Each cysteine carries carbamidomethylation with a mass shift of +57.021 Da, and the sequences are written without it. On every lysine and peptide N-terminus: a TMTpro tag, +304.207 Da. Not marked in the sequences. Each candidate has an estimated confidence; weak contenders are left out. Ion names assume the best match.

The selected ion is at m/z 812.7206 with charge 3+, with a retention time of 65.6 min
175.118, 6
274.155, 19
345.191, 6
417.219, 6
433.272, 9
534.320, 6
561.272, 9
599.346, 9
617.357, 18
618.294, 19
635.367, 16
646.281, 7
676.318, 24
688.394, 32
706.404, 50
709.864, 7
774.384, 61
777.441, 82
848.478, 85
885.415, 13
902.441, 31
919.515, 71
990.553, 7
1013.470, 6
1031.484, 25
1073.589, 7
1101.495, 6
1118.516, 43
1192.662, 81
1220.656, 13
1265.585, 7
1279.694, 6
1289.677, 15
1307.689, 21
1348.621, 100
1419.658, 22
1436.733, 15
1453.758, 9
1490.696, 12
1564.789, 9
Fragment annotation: [(1348.621, "y15-H3PO4"), (848.478, "b6"), (777.441, "b5"), (919.515, "b7"), (774.384, "y10"), (706.404, "b4"), (1118.516, "y13"), (688.394, "b4-H2O"), (902.441, "y11"), (1031.484, "y12"), (1419.658, "y16-H3PO4"), (1307.689, "b11-H3PO4"), (618.294, "y8"), (617.357, "b3-H2O"), (635.367, "b3"), (1436.733, "b12-H3PO4"), (1220.656, "b10-H3PO4"), (885.415, "y11-NH3"), (1490.696, "y17-H3PO4"), (561.272, "y7"), (1564.789, "b13-H3PO4"), (433.272, "b1"), (1265.585, "y14"), (1073.589, "b9-H3PO4"), (990.553, "b8"), (417.219, "y5"), (175.118, "y1"), (534.320, "b2"), (1013.470, "y12-H2O"), (1101.495, "y13-NH3")]
Putative peptide: QTTAAAAAT[Phospho]FSEQVGGGSGGAGR (99%)
Monoisotopic mass: 2435.1403 Da
Precursor mass error: -0.1 ppm
Share of listed intensity explained: 82%
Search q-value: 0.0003
Protein: Synapsin-1 (Syn1, P09951)
Residues: 86-108
Neutral mass: 2435.140 Da
Residues whose order the peaks leave open: V14-G15, G17-S18, G19-G22

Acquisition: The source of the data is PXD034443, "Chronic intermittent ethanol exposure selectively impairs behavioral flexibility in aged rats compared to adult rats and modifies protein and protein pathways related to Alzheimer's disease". Biological source: Rattus norvegicus. The sample: material: hippocampus; time: aged (70 weeks old at start); extract: phosphopeptide enrichment; tmt mix: ethanol gavage and water gavage rats; fraction: 5. Proteolysis: trypsin. Analysis was carried out on Q Exactive HF.